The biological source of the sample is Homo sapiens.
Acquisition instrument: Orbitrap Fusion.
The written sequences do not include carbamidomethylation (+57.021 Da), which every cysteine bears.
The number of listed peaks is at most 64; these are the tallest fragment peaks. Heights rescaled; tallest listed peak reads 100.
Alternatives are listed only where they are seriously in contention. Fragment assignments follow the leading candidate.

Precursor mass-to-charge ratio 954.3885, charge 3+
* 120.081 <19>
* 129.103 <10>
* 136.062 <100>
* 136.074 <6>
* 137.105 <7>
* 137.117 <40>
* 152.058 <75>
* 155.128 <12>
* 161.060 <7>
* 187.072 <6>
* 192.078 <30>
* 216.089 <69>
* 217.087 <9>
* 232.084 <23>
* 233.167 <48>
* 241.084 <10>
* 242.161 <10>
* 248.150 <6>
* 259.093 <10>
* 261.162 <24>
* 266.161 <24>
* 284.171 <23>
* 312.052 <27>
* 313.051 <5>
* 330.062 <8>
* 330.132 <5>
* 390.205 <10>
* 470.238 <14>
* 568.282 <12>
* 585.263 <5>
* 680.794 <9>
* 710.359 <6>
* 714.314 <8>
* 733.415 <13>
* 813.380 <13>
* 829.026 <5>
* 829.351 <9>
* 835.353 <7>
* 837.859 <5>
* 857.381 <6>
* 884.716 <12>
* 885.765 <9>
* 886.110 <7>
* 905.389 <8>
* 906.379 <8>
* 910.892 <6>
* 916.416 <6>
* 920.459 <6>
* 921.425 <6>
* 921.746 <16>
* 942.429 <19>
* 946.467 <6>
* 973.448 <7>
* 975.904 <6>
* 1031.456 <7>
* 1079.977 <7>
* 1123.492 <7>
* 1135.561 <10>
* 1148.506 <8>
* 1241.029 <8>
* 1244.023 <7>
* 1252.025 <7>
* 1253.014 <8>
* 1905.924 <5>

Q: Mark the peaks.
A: 155.128 -> y1; 284.171 -> y2; 470.238 -> y4; 585.263 -> y5; 714.314 -> y6; 813.380 -> y7; 942.429 -> y8; 1135.561 -> y10; 568.282 -> y10++; 905.389 -> y16++; 973.448 -> y17++; 261.162 -> b2; 390.205 -> b3; 137.117 -> y1-H2O; 266.161 -> y2-H2O; 1079.977 -> y19-NH3++; 1252.025 -> y22-H3PO4++; 975.904 -> b17-H3PO4++; 233.167 -> a2; 921.746 -> precursor-H3PO4+++; 120.081 -> F immonium

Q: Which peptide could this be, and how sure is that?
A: LFEES[Phospho]DDK[Label:13C(6)15N(2)]EDEDADGK[Label:13C(6)15N(2)]EVEDADEK[Label:13C(6)15N(2)]
ID confidence: very strong

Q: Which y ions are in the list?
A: y1, y2, y4, y5, y6, y7, y8, y10, y16 and y17.